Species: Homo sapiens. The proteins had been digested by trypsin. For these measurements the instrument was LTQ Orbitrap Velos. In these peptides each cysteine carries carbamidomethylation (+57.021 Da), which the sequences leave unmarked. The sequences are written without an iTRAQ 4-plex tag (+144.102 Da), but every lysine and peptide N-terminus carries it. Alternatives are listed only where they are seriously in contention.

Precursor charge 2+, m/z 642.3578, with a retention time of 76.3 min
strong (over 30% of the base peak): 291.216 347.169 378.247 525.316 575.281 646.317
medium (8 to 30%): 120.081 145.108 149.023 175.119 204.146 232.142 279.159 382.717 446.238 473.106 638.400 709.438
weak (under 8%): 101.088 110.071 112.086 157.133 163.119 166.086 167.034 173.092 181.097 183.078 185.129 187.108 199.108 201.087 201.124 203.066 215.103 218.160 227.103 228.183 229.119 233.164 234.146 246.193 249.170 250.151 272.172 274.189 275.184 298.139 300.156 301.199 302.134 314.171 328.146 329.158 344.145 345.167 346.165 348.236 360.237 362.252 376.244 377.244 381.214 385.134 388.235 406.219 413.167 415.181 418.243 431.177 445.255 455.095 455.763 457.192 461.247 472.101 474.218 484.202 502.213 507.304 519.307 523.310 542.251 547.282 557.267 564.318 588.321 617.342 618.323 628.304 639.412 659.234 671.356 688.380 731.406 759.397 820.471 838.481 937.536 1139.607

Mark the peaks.
y1 +K (291.216), y2 +S (378.247), y3 +F (525.316), y4 +I (638.400), y5 +A (709.438), y6 +E (838.481), b1 +S (232.142), b2 +D (347.169), b3 +V (446.238), b4 +E (575.281), b5 +A (646.317), b6 +I (759.397), y1-17 (274.189), y2-18 (360.237), y3-18 (507.304), y6-18 (820.471), b2-18 (329.158), b4-18 (557.267), b5-18 (628.304), a1 (204.146), a3 (418.243), a4 (547.282), a5 (618.323), a6 (731.406), internal AI-28 (157.133), internal EA-28 (173.092), internal EA-18 (183.078), internal AI (185.129), internal DV-28 (187.108), internal EA (201.087), internal VE-28 (201.124), internal DV (215.103), internal VE (229.119), internal VEA (300.156), internal EAI (314.171), internal DVE (344.145), internal DVEA (415.181), internal EAIF (461.247), imm(F) (120.081), cleaved tag (145.108), y4 iso1 (639.412)

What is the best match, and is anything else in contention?
SDVEAIFSK
Confidence: 0.99

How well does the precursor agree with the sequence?
Using the theoretical m/z of 642.3579, one obtains an error of -0.2 ppm.

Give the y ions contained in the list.
y1, y2, y3, y4, y5 and y6.

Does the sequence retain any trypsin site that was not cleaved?
Zero missed sites.

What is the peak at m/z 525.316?
The identity of the m/z 525.316 peak is y3: the last 3 residues (FSK), charge 1+.